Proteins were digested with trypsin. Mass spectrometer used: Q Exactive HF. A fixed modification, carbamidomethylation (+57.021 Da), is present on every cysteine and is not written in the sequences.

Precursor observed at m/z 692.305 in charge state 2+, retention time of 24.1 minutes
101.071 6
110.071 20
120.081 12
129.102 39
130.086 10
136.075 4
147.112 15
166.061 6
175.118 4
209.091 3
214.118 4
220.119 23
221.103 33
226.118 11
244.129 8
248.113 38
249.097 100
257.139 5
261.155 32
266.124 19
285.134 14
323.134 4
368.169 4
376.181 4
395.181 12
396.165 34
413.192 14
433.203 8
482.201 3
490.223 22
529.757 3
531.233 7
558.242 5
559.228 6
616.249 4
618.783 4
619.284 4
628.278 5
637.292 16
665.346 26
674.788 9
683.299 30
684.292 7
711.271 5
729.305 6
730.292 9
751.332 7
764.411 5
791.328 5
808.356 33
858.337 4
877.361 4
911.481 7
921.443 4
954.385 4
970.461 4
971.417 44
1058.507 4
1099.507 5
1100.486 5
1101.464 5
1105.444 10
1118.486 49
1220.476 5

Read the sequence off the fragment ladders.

With m/z 692.305 and charge 2+, the precursor has a neutral mass of 1382.595 Da.

y ladder, starting at 19.018 for water plus a proton, read from the C-terminus:
y1 147.112: +128.094 = K
y2 261.155: +114.043 = N
y3 376.181: +115.026 = D
y4 433.203: +57.022 = G
y5 490.223: +57.020 = G
y6 637.292: +147.069 = F
y7 751.332: +114.040 = N
y8 808.356: +57.024 = G
y9 971.417: +163.061 = Y
y10 1118.486: +147.069 = F
Spacing between the final y ion and MH+: 265.12 = a gap, perhaps H + Q

b series, reading in from the N-terminus, initial value a proton (1.007):
b2 266.124: +265.117 = a gap, perhaps H + Q
b3 413.192: +147.068 = F

Partial sequence: [265.117]FYGNFGGDNK.

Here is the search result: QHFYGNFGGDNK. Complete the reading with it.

265.117 Da is QH, whose residues add up to 265.117.
Calculated mass 1382.600 Da; observed 1382.595 Da.

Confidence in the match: very strong
Fragment matches: [(101.071, "a_1+"), (110.071, "immonium H"), (120.081, "immonium F"), (129.102, "y_1-H2O+"), (130.086, "y_1-NH3+"), (136.075, "immonium Y"), (147.112, "y_1+"), (244.129, "y_2-NH3+"), (248.113, "b_2-H2O+"), (249.097, "b_2-NH3+"), (257.139, "int. HF-CO"), (261.155, "y_2+"), (266.124, "b_2+"), (285.134, "int. HF"), (376.181, "y_3+"), (395.181, "b_3-H2O+"), (396.165, "b_3-NH3+"), (413.192, "b_3+"), (433.203, "y_4+"), (482.201, "int. FYGN"), (490.223, "y_5+"), (558.242, "b_4-H2O+"), (559.228, "b_4-NH3+"), (616.249, "b_5-NH3+"), (619.284, "y_6-H2O+"), (628.278, "y_11++"), (637.292, "y_6+"), (683.299, "parent-H2O++"), (729.305, "b_6-H2O+"), (730.292, "b_6-NH3+"), (751.332, "y_7+"), (791.328, "y_8-NH3+"), (808.356, "y_8+"), (877.361, "b_7-NH3+"), (954.385, "y_9-NH3+"), (971.417, "y_9+"), (1100.486, "y_10-H2O+"), (1101.464, "y_10-NH3+"), (1105.444, "b_10-H2O+"), (1118.486, "y_10+"), (1220.476, "b_11-NH3+")]